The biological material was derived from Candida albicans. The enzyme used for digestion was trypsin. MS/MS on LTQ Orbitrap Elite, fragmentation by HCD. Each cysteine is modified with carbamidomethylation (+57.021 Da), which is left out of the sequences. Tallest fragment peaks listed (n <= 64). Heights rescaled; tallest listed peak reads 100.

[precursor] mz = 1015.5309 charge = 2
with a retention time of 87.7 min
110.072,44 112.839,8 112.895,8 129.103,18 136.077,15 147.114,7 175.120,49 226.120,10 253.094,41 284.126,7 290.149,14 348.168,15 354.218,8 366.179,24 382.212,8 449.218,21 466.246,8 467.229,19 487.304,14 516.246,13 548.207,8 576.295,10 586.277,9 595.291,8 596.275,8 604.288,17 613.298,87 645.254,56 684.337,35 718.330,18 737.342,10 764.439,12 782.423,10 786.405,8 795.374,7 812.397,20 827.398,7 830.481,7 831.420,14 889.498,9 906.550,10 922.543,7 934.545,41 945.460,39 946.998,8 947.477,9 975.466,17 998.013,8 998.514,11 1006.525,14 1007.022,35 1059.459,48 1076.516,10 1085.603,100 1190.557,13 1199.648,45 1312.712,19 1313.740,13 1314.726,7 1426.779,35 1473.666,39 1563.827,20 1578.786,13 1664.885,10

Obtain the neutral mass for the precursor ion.
Using (m/z − 1.00728) × 2, the mass is 2029.047 Da.

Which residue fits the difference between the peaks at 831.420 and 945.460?
Gap 114.040: asparagine (N), residue mass 114.043.

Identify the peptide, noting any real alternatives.
HDLTHNLNPGTTIEQALR [almost certain]

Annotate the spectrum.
{"175.120": "y1", "487.304": "y4", "830.481": "y7", "1085.603": "y10", "1199.648": "y11", "1312.712": "y12", "1426.779": "y13", "1563.827": "y14", "782.423": "y14 2+", "1664.885": "y15", "889.498": "y16 2+", "946.998": "y17 2+", "253.094": "b2", "366.179": "b3", "467.229": "b4", "604.288": "b5", "718.330": "b6", "831.420": "b7", "945.460": "b8", "348.168": "b3-H2O", "449.218": "b4-H2O", "586.277": "b5-H2O", "827.398": "b15-H2O 2+", "576.295": "a5", "1006.525": "precursor-H2O 2+", "1007.022": "precursor-NH3 2+", "382.212": "int. LNPG", "466.246": "int. LTHN", "110.072": "immonium H"}

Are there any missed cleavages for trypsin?
No.

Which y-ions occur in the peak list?
y1, y4, y7, y10, y11, y12, y13, y14, y15, y16 and y17.